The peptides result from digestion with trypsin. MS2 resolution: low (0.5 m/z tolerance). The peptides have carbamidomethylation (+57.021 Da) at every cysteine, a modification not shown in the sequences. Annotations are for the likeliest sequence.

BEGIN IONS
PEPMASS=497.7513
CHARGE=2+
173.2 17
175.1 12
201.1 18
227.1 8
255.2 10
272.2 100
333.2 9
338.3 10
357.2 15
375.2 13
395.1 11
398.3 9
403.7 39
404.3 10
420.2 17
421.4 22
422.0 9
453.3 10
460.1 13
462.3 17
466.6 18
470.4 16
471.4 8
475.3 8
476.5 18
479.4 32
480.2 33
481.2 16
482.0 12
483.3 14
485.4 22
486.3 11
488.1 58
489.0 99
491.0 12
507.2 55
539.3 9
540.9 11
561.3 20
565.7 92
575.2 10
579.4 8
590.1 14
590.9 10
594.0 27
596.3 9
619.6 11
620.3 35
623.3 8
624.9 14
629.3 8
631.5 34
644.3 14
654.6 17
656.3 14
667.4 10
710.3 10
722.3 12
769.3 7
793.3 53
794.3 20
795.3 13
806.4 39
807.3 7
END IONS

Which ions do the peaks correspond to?
175.1 (y1) | 333.2 (y3) | 375.2 (b3) | 403.7 (y7++) | 420.2 (y4) | 489.0 (p-H2O++) | 507.2 (y5) | 575.2 (b5) | 620.3 (y6) | 644.3 (b6-H2O) | 806.4 (y7) | 807.3 (y7 iso1)

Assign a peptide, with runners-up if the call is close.
TSWLSSGTR [very strong, 99%]